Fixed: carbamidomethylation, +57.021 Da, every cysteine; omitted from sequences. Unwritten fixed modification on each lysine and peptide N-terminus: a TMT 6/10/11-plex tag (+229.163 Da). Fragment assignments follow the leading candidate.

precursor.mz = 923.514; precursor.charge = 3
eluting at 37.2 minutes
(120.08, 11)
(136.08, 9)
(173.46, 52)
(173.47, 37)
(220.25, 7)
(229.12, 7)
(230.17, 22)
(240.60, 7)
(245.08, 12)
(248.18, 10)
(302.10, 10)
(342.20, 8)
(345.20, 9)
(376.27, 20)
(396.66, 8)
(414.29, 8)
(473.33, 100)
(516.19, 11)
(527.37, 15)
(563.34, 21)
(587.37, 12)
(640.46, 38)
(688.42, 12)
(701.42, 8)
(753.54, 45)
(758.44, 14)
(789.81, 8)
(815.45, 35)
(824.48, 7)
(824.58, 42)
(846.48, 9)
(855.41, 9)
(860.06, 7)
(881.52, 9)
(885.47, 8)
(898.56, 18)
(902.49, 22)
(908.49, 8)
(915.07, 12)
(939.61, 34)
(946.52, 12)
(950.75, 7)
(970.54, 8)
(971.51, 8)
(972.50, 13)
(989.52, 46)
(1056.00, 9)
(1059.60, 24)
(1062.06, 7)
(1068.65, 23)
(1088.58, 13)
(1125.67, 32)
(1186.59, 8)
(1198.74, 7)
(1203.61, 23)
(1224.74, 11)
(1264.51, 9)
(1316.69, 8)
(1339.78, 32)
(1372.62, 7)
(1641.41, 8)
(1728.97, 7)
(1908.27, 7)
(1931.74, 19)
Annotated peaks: 229.12 (int(DL)), 230.17 (whole tag), 245.08 (int(DE)), 302.10 (int(DEG)), 342.20 (int(DLL)), 376.27 (y1+), 414.29 (b2+), 473.33 (y2+), 527.37 (b3+), 587.37 (y3+), 640.46 (b4+), 701.42 (y4+), 753.54 (b5+), 758.44 (y5+), 815.45 (y6+), 824.58 (b6+), 885.47 (y7-NH3+), 902.49 (y7+), 939.61 (b7+), 971.51 (y8-H2O+), 972.50 (y8-NH3+), 989.52 (y8+), 1068.65 (b8+), 1088.58 (y9+), 1125.67 (b9+), 1186.59 (y10-NH3+), 1203.61 (y10+), 1224.74 (b10+), 1316.69 (y11+)
Likeliest peptide: LALLLADEGVDLLDVSSGGNNPK
Confidence: high, 99%
Theoretical neutral mass: 2767.5373 Da | Intensity explained: 59% | Bonds covered: 20 of 22 | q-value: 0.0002 | Measured neutral mass: 2767.520 Da | Stretches of unproven order: L1-A2, D11-L12

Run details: The sample material stems from Thermochaetoides thermophila. Proteins were proteolysed with trypsin. MS2 spectra: HCD, acquired on Q Exactive Plus.